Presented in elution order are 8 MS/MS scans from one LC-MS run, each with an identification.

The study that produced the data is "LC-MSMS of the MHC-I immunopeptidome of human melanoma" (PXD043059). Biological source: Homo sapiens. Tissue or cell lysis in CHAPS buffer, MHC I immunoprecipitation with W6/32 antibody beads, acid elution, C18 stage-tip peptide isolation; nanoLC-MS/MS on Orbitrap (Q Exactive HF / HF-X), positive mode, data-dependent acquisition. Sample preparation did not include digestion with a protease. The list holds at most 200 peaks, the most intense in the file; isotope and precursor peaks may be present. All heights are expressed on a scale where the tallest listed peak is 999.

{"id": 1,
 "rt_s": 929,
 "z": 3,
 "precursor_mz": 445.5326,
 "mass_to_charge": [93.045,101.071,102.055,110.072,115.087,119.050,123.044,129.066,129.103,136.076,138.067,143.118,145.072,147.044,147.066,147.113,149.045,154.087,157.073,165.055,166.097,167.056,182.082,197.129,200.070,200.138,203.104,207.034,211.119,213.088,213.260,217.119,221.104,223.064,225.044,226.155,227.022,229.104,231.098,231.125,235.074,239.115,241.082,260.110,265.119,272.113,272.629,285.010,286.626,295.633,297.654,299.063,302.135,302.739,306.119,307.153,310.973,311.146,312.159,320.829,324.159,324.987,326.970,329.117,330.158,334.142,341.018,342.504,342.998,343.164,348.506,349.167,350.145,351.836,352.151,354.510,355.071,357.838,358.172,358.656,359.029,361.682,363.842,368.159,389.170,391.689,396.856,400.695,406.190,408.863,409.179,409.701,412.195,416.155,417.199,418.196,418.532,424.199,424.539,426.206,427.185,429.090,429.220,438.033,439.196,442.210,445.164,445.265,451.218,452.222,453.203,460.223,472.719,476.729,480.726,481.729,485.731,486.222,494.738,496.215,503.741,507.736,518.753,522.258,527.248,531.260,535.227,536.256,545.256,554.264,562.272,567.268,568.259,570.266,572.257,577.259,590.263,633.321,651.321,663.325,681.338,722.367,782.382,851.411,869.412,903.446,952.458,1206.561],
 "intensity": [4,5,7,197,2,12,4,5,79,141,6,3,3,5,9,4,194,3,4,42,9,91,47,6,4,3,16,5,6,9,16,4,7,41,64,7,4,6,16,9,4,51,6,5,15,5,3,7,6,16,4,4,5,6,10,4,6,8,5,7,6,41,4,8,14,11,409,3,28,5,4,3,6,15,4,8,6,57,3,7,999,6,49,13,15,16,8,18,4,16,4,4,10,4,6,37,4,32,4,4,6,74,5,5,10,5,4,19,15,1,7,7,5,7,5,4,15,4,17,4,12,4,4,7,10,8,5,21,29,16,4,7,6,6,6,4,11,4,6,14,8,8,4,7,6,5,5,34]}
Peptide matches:
1. HTEAGGKHTSM[+15.9949]Y	fairly high
Mods: oxidation on M11 | Chemical formula: C55H83N17O20S | Monoisotopic mass: 1333.5721 Da | Intensity explained: 18% | Protein: General transcription factor 3C polypeptide 5 (GTF3C5, Q9Y5Q8) | Stretches of unproven order: H1-T2, G6-K7
Peak labels:
* 102.055 = imm(E)
* 110.072 = imm(H)
* 136.076 = imm(Y)
* 182.082 = y1
* 211.119 = a2
* 221.104 = b2-18
* 239.115 = b2
* 265.119 = y2-64
* 329.117 = y2
* 350.145 = b3-18
* 352.151 = y3-64
* 368.159 = b3
* 400.695 = b8-18^2+
* 409.701 = b8^2+
* 416.155 = y3
* 424.199 = p-64^3+
* 439.196 = b4
* 451.218 = b9-18^2+
* 460.223 = b9^2+
* 494.738 = b10-18^2+
* 496.215 = b5
* 503.741 = b10^2+
* 535.227 = b6-18
* 568.259 = b11-18^2+
* 577.259 = b11^2+
* 590.263 = y11-18^2+
* 663.325 = b7-18
* 681.338 = b7

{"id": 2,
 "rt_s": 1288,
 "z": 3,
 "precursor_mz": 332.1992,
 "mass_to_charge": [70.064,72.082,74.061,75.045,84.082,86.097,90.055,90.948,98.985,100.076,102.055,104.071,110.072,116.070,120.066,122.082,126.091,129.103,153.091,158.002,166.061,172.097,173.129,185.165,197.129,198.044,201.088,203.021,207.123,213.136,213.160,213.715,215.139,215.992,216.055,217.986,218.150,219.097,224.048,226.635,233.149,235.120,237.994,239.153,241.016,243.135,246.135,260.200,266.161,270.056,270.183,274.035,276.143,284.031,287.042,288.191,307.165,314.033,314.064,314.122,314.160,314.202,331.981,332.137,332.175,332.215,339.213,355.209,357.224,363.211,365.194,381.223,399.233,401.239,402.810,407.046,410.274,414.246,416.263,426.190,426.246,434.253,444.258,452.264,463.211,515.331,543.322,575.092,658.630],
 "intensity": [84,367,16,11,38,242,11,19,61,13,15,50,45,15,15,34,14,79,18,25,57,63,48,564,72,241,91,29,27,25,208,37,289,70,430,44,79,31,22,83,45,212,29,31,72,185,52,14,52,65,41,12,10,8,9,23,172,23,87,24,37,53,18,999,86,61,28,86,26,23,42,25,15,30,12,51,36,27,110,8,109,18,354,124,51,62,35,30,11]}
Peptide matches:
1. RLSSVPHKA	high
Mods: none | Chemical formula: C43H75N15O12 | Monoisotopic mass: 993.5720 Da | Intensity explained: 26% | Protein: Autophagy-related protein 2 homolog B (ATG2B, Q96BY7) | Stretches of unproven order: R1-S3
Peak labels:
* 70.064 = imm(P)
* 72.082 = imm(V)
* 84.082 = imm(K-17)
* 86.097 = imm(L/I)
* 90.055 = y1
* 110.072 = imm(H)
* 218.150 = y2
* 226.635 = y4^2+
* 339.213 = b3-18
* 355.209 = y3
* 357.224 = b3
* 363.211 = internal PHK
* 416.263 = a4
* 426.246 = b4-18
* 434.253 = y4-18
* 444.258 = b4
* 452.264 = y4
* 515.331 = a5
* 543.322 = b5

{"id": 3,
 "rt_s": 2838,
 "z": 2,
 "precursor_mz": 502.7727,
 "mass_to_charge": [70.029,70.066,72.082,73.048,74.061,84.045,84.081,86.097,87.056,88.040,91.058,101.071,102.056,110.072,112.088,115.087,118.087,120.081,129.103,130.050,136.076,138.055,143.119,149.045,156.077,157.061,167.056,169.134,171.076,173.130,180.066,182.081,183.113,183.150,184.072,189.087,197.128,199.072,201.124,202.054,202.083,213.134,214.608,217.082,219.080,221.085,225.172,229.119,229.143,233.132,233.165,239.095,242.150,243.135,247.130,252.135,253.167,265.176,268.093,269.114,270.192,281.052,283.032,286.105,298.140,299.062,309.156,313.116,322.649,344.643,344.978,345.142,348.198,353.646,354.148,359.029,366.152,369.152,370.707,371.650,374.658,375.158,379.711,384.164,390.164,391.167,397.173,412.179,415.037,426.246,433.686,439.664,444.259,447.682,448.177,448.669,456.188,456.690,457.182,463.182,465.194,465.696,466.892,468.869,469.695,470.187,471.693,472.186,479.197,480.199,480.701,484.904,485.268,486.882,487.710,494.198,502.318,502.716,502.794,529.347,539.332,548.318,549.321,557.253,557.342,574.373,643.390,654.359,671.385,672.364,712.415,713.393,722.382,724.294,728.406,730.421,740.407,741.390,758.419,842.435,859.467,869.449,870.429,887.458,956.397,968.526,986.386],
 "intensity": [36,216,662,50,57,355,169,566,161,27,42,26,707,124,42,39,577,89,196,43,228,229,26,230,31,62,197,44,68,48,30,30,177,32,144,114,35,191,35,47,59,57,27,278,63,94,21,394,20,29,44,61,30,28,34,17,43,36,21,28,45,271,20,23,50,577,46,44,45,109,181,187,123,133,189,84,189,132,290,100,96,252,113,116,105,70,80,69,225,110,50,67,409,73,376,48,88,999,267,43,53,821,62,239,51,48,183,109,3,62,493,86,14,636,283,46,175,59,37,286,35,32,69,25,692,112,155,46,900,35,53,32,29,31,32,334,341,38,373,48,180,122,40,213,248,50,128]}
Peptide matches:
1. RLSSLNSEV	high
Mods: none | Chemical formula: C41H73N13O16 | Monoisotopic mass: 1003.5298 Da | Intensity explained: 37% | Protein: Adhesion G protein-coupled receptor E2 (ADGRE2, Q9UHX3) | Stretches of unproven order: R1-L2
Peak labels:
* 72.082 = imm(V)
* 84.045 = imm(E-18)
* 86.097 = imm(L/I)
* 87.056 = imm(N)
* 102.056 = imm(E)
* 112.088 = imm(R-17)
* 118.087 = y1
* 229.119 = y2-18
* 247.130 = y2
* 253.167 = b2-17
* 270.192 = b2
* 370.707 = b7-18^2+
* 379.711 = b7^2+
* 426.246 = b4-18
* 444.259 = b4
* 529.347 = a5
* 539.332 = b5-18
* 557.342 = b5
* 643.390 = a6
* 654.359 = b6-17
* 671.385 = b6
* 730.421 = a7
* 740.407 = b7-18
* 741.390 = b7-17
* 758.419 = b7
* 859.467 = a8
* 869.449 = b8-18
* 870.429 = b8-17
* 887.458 = b8

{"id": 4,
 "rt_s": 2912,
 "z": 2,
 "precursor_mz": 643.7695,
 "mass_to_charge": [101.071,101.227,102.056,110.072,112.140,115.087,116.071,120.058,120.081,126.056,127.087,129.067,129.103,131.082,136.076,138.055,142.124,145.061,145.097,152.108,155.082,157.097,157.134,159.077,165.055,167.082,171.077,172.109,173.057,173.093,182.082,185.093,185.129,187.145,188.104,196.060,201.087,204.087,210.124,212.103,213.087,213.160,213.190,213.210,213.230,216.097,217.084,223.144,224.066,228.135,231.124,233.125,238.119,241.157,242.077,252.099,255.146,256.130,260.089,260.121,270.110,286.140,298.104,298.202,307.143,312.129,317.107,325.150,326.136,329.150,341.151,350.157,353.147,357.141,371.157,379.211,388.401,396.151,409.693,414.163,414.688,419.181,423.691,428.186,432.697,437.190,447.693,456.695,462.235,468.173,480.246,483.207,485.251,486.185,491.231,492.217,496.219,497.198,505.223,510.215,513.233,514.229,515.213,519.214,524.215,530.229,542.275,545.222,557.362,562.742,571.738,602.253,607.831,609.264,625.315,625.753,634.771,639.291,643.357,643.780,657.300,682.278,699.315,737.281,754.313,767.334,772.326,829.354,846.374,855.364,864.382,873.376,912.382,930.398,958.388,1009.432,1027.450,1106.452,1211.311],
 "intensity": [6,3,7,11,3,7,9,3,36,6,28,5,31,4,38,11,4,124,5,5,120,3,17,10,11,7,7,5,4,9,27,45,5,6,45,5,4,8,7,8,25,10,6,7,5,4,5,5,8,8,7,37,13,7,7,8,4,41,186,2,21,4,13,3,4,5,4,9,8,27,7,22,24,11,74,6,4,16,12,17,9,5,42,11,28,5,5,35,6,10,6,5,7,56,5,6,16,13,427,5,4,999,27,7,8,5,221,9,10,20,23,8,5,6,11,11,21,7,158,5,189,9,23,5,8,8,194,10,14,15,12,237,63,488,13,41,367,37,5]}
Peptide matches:
1. SGDPGTDDGRFY	high
Mods: none | Chemical formula: C54H75N15O22 | Monoisotopic mass: 1285.5211 Da | Intensity explained: 81% | Protein: Aspartyl/asparaginyl beta-hydroxylase (ASPH, Q12797) | Stretches of unproven order: S1-G2
Peak labels:
* 120.081 = imm(F)
* 127.087 = internal PG-28
* 131.082 = internal GT-28
* 136.076 = imm(Y)
* 145.061 = b2
* 155.082 = internal PG
* 159.077 = internal GT
* 173.057 = internal GD
* 182.082 = y1
* 185.093 = internal DP-28
* 213.087 = internal DP
* 217.084 = internal TD
* 238.119 = internal PGT-18
* 242.077 = b3-18
* 256.130 = internal PGT
* 260.089 = b3
* 270.110 = internal GDP
* 329.150 = y2
* 357.141 = b4
* 371.157 = internal DPGT
* 396.151 = b5-18
* 414.163 = b5
* 428.186 = y7-18^2+
* 437.190 = y7^2+
* 456.695 = y8-18^2+
* 485.251 = y3
* 486.185 = internal PGTDD
* 497.198 = b6-18
* 505.223 = y9-18^2+
* 514.229 = y9^2+
* 515.213 = b6
* 542.275 = y4
* 562.742 = y10-18^2+
* 571.738 = y10^2+
* 639.291 = y5-18
* 657.300 = y5
* 754.313 = y6-18
* 772.326 = y6
* 855.364 = y7-18
* 873.376 = y7
* 912.382 = y8-18
* 930.398 = y8
* 958.388 = b10
* 1009.432 = y9-18
* 1027.450 = y9

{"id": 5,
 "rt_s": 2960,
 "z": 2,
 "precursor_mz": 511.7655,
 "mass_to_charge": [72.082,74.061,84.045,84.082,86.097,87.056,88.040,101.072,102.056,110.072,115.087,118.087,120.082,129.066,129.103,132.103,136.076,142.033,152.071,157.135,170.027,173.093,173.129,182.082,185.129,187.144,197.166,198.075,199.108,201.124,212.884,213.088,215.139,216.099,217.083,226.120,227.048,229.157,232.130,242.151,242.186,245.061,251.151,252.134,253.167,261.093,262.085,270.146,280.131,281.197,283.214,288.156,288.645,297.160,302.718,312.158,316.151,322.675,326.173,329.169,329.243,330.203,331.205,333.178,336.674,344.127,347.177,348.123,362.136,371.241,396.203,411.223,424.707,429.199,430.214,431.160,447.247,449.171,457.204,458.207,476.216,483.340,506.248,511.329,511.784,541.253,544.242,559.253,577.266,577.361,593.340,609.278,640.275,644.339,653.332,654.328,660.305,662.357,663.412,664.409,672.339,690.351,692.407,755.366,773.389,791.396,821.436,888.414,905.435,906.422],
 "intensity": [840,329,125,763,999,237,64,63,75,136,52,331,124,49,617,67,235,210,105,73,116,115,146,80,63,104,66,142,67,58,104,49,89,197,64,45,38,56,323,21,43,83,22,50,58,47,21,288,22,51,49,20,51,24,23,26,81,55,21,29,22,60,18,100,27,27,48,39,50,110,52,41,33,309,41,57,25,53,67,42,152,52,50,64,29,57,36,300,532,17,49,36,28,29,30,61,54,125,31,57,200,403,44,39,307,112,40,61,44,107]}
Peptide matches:
1. KSMETITNV	high
Mods: none | Chemical formula: C42H75N11O16S | Monoisotopic mass: 1021.5114 Da | Intensity explained: 53% | Protein: Zinc finger FYVE domain-containing protein 9 (ZFYVE9, O95405) | Stretches of unproven order: K1-M3
Peak labels:
* 72.082 = imm(V)
* 74.061 = imm(T)
* 84.045 = imm(E-18)
* 84.082 = imm(K-17)
* 86.097 = imm(L/I)
* 87.056 = imm(N)
* 102.056 = imm(E)
* 118.087 = y1
* 199.108 = b2-17
* 232.130 = y2
* 280.131 = b5-18^2+
* 316.151 = y3-17
* 329.169 = b3-18
* 333.178 = y3
* 336.674 = b6-18^2+
* 344.127 = internal MET-18
* 347.177 = b3
* 348.123 = internal SME
* 362.136 = internal MET
* 396.203 = b7^2+
* 449.171 = internal SMET
* 476.216 = b4
* 559.253 = b5-18
* 577.266 = b5
* 662.357 = a6
* 672.339 = b6-18
* 690.351 = b6
* 773.389 = b7-18
* 791.396 = b7
* 888.414 = b8-17
* 905.435 = b8

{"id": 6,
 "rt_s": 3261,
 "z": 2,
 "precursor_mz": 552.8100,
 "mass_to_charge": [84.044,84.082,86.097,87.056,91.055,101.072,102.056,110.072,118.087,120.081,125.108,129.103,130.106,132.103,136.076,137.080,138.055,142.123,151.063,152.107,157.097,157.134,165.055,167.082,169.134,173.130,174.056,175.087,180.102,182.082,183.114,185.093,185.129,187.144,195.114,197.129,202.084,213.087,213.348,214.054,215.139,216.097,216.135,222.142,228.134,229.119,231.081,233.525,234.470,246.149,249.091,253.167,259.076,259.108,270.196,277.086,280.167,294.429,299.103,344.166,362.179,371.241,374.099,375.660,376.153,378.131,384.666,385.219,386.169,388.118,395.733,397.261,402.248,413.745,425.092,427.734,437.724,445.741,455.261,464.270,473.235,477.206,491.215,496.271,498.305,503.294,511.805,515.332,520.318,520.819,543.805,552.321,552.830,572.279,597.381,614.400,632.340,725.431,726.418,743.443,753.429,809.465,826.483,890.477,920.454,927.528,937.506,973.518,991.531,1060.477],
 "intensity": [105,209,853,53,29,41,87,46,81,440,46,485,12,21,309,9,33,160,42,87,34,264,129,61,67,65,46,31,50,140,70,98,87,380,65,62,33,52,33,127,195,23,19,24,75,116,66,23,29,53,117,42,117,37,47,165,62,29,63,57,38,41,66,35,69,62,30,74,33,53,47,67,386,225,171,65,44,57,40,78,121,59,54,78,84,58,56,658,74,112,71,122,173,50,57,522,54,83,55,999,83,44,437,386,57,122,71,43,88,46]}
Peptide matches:
1. LTM[+15.9949]EVIRQV	high
Mods: oxidation on M3 | Chemical formula: C47H85N13O15S | Monoisotopic mass: 1103.6009 Da | Intensity explained: 57% | Protein: NF-kappa-B inhibitor alpha (NFKBIA, P25963) | Stretches of unproven order: none
Peak labels:
* 84.044 = imm(E-18)
* 86.097 = imm(L/I)
* 101.072 = imm(Q)
* 102.056 = imm(E)
* 118.087 = y1
* 187.144 = a2
* 197.129 = b2-18
* 215.139 = b2
* 228.134 = y2-18
* 229.119 = y2-17
* 231.081 = internal TM[+15.9949]-18
* 246.149 = y2
* 249.091 = internal TM[+15.9949]
* 259.076 = internal M[+15.9949]E-18
* 270.196 = internal IR
* 277.086 = internal M[+15.9949]E
* 344.166 = b3-18
* 362.179 = b3
* 376.153 = internal M[+15.9949]EV
* 378.131 = internal TM[+15.9949]E
* 385.219 = y3-17
* 402.248 = y3
* 413.745 = y7-64^2+
* 445.741 = y7^2+
* 464.270 = y8-64^2+
* 477.206 = internal TM[+15.9949]EV
* 491.215 = b4
* 496.271 = y8^2+
* 498.305 = y4-17
* 515.332 = y4
* 543.805 = p-18^2+
* 572.279 = b5-18
* 597.381 = y5-17
* 614.400 = y5
* 725.431 = y6-18
* 726.418 = y6-17
* 743.443 = y6
* 826.483 = y7-64
* 890.477 = y7
* 927.528 = y8-64
* 973.518 = y8-18
* 991.531 = y8

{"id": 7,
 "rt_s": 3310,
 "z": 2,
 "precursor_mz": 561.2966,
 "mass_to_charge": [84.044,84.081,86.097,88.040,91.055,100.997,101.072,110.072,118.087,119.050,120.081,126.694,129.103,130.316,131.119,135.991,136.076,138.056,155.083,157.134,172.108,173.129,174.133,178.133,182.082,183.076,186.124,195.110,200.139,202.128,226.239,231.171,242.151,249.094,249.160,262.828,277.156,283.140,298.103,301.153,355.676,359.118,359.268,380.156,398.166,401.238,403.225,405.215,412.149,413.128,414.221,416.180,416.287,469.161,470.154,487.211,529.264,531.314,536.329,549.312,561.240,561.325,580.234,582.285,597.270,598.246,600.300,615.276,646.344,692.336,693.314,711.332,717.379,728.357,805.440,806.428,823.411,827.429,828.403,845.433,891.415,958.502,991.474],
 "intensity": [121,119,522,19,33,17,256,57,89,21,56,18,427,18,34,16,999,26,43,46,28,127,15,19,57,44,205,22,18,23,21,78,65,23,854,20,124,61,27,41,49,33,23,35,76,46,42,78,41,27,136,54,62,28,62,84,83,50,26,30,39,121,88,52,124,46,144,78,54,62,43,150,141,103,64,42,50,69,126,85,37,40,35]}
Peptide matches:
1. YLQADDGKIV	high
Mods: none | Chemical formula: C50H80N12O17 | Monoisotopic mass: 1120.5764 Da | Intensity explained: 58% | Protein: Transmembrane protein 59 (TMEM59, Q9BXS4) | Stretches of unproven order: Y1-L2
Peak labels:
* 84.044 = imm(Q-17)
* 84.081 = imm(K-17)
* 86.097 = imm(L/I)
* 88.040 = imm(D)
* 101.072 = imm(Q)
* 118.087 = y1
* 136.076 = imm(Y)
* 186.124 = internal GK
* 231.171 = y2
* 242.151 = internal LQ
* 249.160 = a2
* 277.156 = b2
* 301.153 = internal DGK
* 359.118 = internal ADDG
* 359.268 = y3
* 405.215 = b3
* 414.221 = y8-18^2+
* 416.180 = internal DDGK
* 416.287 = y4
* 531.314 = y5
* 646.344 = y6
* 717.379 = y7
* 827.429 = y8-18
* 828.403 = y8-17
* 845.433 = y8
* 891.415 = b8

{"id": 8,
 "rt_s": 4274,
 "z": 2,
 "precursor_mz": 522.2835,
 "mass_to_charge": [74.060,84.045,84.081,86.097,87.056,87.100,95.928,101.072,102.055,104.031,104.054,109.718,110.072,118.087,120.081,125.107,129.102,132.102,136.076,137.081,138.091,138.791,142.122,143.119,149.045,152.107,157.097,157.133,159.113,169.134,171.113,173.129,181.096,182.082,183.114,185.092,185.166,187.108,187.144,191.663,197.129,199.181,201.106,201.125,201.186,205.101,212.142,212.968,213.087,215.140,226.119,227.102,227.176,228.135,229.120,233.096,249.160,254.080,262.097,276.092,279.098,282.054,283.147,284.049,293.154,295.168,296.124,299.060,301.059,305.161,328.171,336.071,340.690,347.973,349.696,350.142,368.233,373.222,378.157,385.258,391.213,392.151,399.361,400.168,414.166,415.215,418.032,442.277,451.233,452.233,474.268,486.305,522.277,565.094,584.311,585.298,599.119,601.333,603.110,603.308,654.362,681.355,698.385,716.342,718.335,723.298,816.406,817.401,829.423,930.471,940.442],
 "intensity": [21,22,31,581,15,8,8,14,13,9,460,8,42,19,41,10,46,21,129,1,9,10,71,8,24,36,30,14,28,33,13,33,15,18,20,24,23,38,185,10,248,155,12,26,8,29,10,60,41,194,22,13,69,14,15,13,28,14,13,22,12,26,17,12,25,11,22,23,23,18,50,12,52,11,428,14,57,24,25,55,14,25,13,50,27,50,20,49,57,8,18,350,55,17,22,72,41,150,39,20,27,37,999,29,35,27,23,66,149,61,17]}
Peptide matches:
1. LTMPDTPRL	high
Mods: none | Chemical formula: C45H78N12O14S | Monoisotopic mass: 1042.5481 Da | Intensity explained: 65% | Protein: SLAM family member 7 (SLAMF7, Q9NQ25) | Stretches of unproven order: P7-R8
Peak labels:
* 74.060 = imm(T)
* 86.097 = imm(L/I)
* 87.100 = imm(L/I) M+1
* 104.054 = imm(M)
* 132.102 = y1
* 185.092 = internal PD-28
* 187.144 = a2
* 197.129 = b2-18
* 205.101 = internal TM-28
* 213.087 = internal PD
* 215.140 = b2
* 233.096 = internal TM
* 328.171 = b3-18
* 340.690 = y6-18^2+
* 349.696 = y6^2+
* 368.233 = y3-17
* 385.258 = y3
* 415.215 = y7^2+
* 486.305 = y4
* 584.311 = y5-17
* 601.333 = y5
* 681.355 = y6-17
* 698.385 = y6
* 829.423 = y7
* 930.471 = y8